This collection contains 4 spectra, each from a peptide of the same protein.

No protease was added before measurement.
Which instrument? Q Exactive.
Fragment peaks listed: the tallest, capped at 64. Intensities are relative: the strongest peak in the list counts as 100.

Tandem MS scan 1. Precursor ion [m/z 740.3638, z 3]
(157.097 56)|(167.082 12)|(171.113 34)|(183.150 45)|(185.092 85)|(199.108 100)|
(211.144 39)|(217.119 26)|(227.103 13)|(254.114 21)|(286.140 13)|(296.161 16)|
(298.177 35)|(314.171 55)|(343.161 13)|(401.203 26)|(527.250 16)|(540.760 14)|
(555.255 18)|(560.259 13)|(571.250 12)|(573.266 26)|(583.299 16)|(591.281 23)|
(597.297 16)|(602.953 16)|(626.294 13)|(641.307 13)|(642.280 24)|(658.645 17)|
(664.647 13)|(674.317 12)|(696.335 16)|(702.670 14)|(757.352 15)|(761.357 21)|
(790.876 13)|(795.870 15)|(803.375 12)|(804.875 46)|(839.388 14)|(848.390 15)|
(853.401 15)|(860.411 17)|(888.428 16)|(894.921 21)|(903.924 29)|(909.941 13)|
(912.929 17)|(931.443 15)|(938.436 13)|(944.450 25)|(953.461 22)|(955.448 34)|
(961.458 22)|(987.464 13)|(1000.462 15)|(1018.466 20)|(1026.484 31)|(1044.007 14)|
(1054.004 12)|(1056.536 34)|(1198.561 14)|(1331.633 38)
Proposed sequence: IPSPSSAFTPAHAATSSHASPTP
Match probability: 0.99
Assignments: 217.119 y(2) | 314.171 y(3) | 401.203 y(4) | 696.335 y(7) | 955.448 y(10) | 1026.484 y(11) | 1331.633 y(14) | 912.929 y(19)^2 | 961.458 y(20)^2 | 641.307 y(20)^3 | 702.670 y(22)^3 | 211.144 b(2) | 298.177 b(3) | 1056.536 b(11) | 597.297 b(12)^2 | 909.941 b(19)^2 | 953.461 b(20)^2 | 199.108 y(2)-H2O | 296.161 y(3)-H2O | 573.266 y(12)-H2O^2 | 860.411 y(18)-H2O^2 | 903.924 y(19)-H2O^2 | 944.450 b(20)-H2O^2 | 183.150 a(2) | 157.097 int(PS-CO) | 167.082 int(PS-H2O) | 185.092 int(PS) | 286.140 int(SPT) | 343.161 int(PSSA) | 527.250 int(PSPSSA) | 591.281 int(PSSAFT)

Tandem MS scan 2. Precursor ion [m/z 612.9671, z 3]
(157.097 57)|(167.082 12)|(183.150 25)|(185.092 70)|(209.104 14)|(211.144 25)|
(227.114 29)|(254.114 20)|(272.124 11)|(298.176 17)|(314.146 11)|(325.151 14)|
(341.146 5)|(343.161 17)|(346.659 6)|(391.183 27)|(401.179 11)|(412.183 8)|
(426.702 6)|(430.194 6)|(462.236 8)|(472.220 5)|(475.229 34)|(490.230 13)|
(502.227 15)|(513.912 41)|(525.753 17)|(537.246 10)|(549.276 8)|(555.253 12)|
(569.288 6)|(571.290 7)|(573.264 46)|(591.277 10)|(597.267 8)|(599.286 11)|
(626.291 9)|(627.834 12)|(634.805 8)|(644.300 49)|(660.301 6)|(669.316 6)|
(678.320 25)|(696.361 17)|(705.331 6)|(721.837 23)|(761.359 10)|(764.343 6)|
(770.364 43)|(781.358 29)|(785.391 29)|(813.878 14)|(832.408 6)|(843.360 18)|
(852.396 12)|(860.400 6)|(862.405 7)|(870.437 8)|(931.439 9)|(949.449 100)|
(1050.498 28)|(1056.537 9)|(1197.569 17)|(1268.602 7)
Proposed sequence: IPSPSSAFTPAHAATSSHA
Match probability: 0.99
Assignments: 227.114 y(2) | 314.146 y(3) | 401.179 y(4) | 502.227 y(5) | 573.264 y(6) | 644.300 y(7) | 781.358 y(8) | 391.183 y(8)^2 | 852.396 y(9) | 426.702 y(9)^2 | 949.449 y(10) | 475.229 y(10)^2 | 1050.498 y(11) | 525.753 y(11)^2 | 1197.569 y(12) | 599.286 y(12)^2 | 1268.602 y(13) | 634.805 y(13)^2 | 678.320 y(14)^2 | 721.837 y(15)^2 | 770.364 y(16)^2 | 513.912 y(16)^3 | 813.878 y(17)^2 | 862.405 y(18)^2 | 211.144 b(2) | 298.176 b(3) | 569.288 b(6) | 1056.537 b(11) | 209.104 y(2)-H2O | 555.253 y(6)-H2O | 626.291 y(7)-H2O | 931.439 y(10)-H2O | 669.316 y(14)-H2O^2 | 761.359 y(16)-H2O^2 | 870.437 b(9)-H2O | 183.150 a(2) | 157.097 int(PS-CO) | 167.082 int(PS-H2O) | 185.092 int(PS) | 254.114 int(SPS-H2O) | 272.124 int(SPS) | 343.161 int(PSSA) | 490.230 int(PSSAF) | 549.276 int(PAHAAT) | 591.277 int(PSSAFT)

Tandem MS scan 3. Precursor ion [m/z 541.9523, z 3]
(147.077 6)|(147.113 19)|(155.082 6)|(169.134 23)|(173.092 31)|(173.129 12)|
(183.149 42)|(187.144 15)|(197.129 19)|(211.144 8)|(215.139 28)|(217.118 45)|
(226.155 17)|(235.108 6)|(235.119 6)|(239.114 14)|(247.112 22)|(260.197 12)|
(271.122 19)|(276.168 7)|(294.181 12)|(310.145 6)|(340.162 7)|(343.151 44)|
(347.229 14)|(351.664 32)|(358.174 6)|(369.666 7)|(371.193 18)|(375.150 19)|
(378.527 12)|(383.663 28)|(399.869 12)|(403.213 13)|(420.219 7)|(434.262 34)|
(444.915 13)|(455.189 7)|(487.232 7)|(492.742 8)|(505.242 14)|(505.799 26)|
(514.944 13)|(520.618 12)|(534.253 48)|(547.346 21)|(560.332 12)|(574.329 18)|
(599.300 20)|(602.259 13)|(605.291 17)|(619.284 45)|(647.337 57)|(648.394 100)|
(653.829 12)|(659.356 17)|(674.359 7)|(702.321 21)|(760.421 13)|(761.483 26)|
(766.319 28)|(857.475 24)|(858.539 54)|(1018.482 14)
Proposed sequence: GGKDFNM[+15.9949]PLTISSLK
Match probability: 0.99
Assignments: 147.113 y(1) | 260.197 y(2) | 347.229 y(3) | 434.262 y(4) | 547.346 y(5) | 648.394 y(6) | 761.483 y(7) | 358.174 b(4) | 505.242 b(5) | 619.284 b(6) | 310.145 b(6)^2 | 766.319 b(7) | 383.663 b(7)^2 | 340.162 b(4)-H2O | 487.232 b(5)-H2O | 602.259 b(6)-NH3 | 702.321 b(7)-CH4SO | 375.150 b(7)-NH3^2 | 520.618 precursor-CH4SO^3

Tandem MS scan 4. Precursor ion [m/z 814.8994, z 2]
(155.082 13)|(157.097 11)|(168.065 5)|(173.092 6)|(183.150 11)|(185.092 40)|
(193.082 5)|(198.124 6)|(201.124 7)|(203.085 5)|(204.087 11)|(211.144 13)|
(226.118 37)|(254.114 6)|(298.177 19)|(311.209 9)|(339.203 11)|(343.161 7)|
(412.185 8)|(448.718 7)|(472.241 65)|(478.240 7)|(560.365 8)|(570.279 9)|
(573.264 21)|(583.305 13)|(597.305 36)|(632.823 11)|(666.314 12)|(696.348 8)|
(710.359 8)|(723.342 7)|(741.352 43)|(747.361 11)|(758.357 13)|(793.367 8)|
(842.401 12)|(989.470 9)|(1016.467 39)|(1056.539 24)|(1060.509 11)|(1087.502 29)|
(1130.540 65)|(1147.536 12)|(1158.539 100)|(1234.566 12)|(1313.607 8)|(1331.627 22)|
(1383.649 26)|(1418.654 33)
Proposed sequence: IPSPSSAFTPAHAATSS
Match probability: 0.99
Assignments: 193.082 y(2) | 573.264 y(6) | 741.352 y(8) | 842.401 y(9) | 989.470 y(10) | 1060.509 y(11) | 1147.536 y(12) | 1234.566 y(13) | 1331.627 y(14) | 666.314 y(14)^2 | 1418.654 y(15) | 758.357 y(16)^2 | 211.144 b(2) | 298.177 b(3) | 1056.539 b(11) | 597.305 b(12)^2 | 632.823 b(13)^2 | 723.342 y(8)-H2O | 1313.607 y(14)-H2O | 183.150 a(2) | 343.161 int(PSSA)

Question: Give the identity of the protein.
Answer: PDZ and LIM domain protein 5 (Pdlim5, Q8CI51, Mus musculus).

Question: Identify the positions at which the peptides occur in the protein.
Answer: GGKDFNMPLTISSLK (20-34), IPSPSSAFTPAHAATSS (143-159), IPSPSSAFTPAHAATSSHA (143-161), IPSPSSAFTPAHAATSSHASPTP (143-165).

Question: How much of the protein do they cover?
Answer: Covered residues: 38/591 (6%).